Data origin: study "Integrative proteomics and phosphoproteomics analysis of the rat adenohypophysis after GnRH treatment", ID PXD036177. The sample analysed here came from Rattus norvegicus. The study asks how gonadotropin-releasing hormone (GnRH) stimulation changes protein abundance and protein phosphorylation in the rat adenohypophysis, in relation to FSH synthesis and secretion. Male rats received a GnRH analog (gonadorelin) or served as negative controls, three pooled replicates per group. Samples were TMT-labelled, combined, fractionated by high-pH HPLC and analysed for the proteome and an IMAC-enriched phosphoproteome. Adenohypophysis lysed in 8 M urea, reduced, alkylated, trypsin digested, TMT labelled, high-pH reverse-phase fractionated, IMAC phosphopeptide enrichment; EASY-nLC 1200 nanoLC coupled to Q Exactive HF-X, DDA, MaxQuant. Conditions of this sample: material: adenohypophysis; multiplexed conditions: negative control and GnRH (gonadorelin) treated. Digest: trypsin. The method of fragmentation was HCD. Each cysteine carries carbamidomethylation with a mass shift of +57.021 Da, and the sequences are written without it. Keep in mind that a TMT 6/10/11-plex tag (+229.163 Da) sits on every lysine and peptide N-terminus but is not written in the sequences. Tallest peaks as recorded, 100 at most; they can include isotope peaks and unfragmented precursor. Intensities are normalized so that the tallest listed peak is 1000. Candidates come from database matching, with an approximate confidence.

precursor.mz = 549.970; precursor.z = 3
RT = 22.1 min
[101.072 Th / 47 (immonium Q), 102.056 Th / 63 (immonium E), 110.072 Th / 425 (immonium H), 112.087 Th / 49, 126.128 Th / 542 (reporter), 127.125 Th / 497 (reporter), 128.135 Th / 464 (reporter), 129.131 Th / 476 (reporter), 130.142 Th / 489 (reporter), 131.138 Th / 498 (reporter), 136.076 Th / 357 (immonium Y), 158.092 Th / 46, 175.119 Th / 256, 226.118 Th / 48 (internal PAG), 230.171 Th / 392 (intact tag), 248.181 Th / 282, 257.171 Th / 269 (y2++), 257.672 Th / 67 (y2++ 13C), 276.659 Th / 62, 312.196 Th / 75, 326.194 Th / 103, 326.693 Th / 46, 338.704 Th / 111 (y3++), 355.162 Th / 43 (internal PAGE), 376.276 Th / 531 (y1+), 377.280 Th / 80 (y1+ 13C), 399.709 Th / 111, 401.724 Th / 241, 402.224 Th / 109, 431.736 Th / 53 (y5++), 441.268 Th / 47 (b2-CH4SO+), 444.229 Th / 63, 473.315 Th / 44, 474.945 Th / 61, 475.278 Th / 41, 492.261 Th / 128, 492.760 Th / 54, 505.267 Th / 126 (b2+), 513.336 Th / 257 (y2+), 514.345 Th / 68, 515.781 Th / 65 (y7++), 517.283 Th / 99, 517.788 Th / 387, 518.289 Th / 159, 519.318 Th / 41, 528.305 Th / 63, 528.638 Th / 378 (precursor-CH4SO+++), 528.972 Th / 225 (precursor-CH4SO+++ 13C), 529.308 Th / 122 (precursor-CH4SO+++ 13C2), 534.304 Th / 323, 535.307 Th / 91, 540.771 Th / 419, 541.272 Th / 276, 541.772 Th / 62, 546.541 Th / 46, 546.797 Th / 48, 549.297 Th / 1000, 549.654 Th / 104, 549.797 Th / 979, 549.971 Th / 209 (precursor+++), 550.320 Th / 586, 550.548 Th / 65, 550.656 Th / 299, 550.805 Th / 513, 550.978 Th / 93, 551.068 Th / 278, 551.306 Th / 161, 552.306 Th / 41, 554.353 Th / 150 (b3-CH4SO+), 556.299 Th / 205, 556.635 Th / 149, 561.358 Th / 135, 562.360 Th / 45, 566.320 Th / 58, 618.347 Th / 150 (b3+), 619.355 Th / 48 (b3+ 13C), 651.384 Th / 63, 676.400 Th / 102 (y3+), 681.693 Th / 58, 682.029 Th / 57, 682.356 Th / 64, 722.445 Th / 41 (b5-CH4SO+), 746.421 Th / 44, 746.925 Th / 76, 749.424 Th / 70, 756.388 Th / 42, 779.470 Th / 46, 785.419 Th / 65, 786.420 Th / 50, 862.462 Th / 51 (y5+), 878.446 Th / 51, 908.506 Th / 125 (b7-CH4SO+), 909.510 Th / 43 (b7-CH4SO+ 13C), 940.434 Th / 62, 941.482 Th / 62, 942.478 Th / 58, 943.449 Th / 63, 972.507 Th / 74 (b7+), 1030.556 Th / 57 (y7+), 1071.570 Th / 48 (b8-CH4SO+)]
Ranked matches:
* M(+15.99)QLPAGEYHK, 99%
Formula: C68[13C]8H120N16[15N]2O20S | Theoretical neutral mass: 1646.8856 Da | Bonds covered: 6 of 9 | Source protein: Vitamin K-dependent gamma-carboxylase (Ggcx, O88496) | Protein positions: 579-588